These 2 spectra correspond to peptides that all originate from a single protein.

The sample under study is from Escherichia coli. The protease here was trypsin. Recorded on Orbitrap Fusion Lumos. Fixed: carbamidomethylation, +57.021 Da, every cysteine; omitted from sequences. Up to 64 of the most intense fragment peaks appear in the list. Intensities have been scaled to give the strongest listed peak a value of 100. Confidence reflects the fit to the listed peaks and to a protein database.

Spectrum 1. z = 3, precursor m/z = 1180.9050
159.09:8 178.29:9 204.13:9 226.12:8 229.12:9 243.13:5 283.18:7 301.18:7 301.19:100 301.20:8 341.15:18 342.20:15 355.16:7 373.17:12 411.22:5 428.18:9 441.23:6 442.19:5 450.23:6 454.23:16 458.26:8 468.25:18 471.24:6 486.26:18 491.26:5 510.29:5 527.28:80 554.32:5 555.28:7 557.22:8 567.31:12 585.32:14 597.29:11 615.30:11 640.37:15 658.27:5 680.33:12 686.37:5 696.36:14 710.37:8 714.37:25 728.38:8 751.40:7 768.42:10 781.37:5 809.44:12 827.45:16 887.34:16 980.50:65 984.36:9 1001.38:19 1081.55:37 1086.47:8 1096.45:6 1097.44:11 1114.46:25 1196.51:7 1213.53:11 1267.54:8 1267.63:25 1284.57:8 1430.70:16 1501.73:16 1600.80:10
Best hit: GSVELVEIPTNDETNDNIVAYWTPDQLPEPGK (0.99)
Peak labels: {"y2": 204.13, "y3": 301.19, "y5": 527.28, "y6": 640.37, "y7": 768.42, "y9": 980.50, "y10": 1081.55, "y11": 1267.63, "y12": 1430.70, "y13": 1501.73, "y14": 1600.80, "b4": 373.17, "b5": 486.26, "b6": 585.32, "b7": 714.37, "b8": 827.45, "y3-H2O": 283.18, "y7-NH3": 751.40, "b3-H2O": 226.12, "b4-H2O": 355.16, "b5-H2O": 468.25, "b6-H2O": 567.31, "b7-H2O": 696.36, "b8-H2O": 809.44, "a5": 458.26, "a7": 686.37, "internal VE": 229.12, "internal EL": 243.13, "internal PDQ": 341.15, "internal VEL": 342.20, "internal PTND": 428.18, "internal EIPT": 441.23, "internal TPDQ": 442.19, "internal PDQL": 454.23, "internal ELVE": 471.24, "internal PTNDE": 557.22, "internal PTNDET": 658.27, "internal PDQLPE": 680.33, "imm. W": 159.09}

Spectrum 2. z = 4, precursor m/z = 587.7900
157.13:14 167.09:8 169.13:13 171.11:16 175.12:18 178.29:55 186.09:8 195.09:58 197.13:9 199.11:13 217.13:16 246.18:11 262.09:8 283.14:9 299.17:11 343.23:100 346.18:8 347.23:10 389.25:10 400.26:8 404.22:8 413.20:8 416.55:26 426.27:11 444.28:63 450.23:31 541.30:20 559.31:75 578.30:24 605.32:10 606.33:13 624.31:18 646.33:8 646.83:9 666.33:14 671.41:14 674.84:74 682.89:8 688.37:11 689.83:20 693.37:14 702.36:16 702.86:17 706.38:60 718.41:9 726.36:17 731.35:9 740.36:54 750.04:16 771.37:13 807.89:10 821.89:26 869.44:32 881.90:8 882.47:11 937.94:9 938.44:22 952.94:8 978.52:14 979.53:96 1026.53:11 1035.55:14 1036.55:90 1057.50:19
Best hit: TPFKLEFYHQGMYFDTPVK (0.99)
Peak labels: {"y2": 246.18, "y3": 343.23, "y4": 444.28, "y5": 559.31, "y6": 706.38, "y7": 869.44, "y9": 1057.50, "y15²⁺": 937.94, "b2": 199.11, "b3": 346.18, "b8": 1026.53, "b10²⁺": 646.33, "b11²⁺": 674.84, "b11³⁺": 450.23, "b12²⁺": 740.36, "b13²⁺": 821.89, "b15²⁺": 952.94, "y4-H2O": 426.27, "y5-H2O": 541.30, "y6-H2O": 688.37, "b12-H2O²⁺": 731.35, "a2": 171.11, "internal PV-CO": 169.13, "internal QG": 186.09, "internal PV": 197.13, "internal DTPV": 413.20, "b10²⁺ 13C": 646.83}

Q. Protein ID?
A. Glucans biosynthesis protein G (mdoG, P67556).

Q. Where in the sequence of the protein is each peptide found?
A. TPFKLEFYHQGMYFDTPVK (76-94), GSVELVEIPTNDETNDNIVAYWTPDQLPEPGK (346-377).

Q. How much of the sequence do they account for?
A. Of 511 residues, they cover 51 (10%).